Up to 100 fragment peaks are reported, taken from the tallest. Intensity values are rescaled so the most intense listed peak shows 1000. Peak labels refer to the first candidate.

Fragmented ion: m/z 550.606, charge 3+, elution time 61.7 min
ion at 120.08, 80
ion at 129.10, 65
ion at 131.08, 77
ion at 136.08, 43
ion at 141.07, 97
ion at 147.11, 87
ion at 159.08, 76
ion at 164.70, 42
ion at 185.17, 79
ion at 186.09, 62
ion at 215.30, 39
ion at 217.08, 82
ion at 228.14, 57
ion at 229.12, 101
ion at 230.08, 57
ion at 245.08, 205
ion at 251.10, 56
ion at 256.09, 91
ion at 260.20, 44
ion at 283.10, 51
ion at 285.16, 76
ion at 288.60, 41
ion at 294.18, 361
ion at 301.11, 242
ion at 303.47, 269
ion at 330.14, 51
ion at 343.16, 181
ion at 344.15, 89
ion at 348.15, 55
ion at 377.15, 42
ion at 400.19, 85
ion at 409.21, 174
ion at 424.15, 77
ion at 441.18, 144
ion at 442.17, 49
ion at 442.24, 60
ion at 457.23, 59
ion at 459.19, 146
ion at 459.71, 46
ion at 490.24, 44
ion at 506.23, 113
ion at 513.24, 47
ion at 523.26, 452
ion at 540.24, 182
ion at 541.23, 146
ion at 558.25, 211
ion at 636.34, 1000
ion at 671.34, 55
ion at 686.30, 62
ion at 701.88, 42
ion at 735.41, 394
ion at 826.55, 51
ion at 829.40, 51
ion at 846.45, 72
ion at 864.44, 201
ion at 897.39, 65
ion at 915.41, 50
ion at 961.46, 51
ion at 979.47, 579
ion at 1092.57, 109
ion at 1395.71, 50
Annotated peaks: 120.08 (imm. F), 129.10 (y1-H2O), 131.08 (a2), 141.07 (b2-H2O), 147.11 (y1), 159.08 (b2), 186.09 (internal GQ), 217.08 (internal TD), 228.14 (internal QV), 229.12 (internal ID), 230.08 (internal ND), 245.08 (internal DE), 256.09 (b3-H2O), 285.16 (internal GQV), 294.18 (y2), 301.11 (internal DGQ), 343.16 (internal IND), 344.15 (internal DEV), 377.15 (internal NDF), 400.19 (internal DGQV), 409.21 (y3), 441.18 (b5-H2O), 457.23 (internal VIDE), 459.19 (b5), 490.24 (y8++), 506.23 (y4-NH3), 523.26 (y4), 540.24 (b6-H2O), 541.23 (b6-NH3), 558.25 (b6), 636.34 (y5), 671.34 (b7), 735.41 (y6), 846.45 (y7-H2O), 864.44 (y7), 897.39 (b9-H2O), 915.41 (b9), 961.46 (y8-H2O), 979.47 (y8), 1092.57 (y9)
ID: GTDGQVIDEVINDFK (confidence 99%)
Calculated mass: 1648.7944 Da
Precursor neutral mass: 1648.796 Da
Stretches of unproven order: G1-T2, D3-Q5

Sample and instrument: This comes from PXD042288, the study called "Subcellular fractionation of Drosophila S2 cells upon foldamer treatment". Organism(s): Drosophila melanogaster. The study examines how synthetic foldamers that mimic double-stranded DNA affect the chromatin-bound proteome, with a focus on interference with the origin recognition complex. Drosophila cells were grown with 10 µM foldamer or without foldamer for 48 h, then separated into subcellular fractions for proteomic comparison. Digestion: trypsin. The mass spectrometer used was Q Exactive HF, with HCD as the fragmentation method.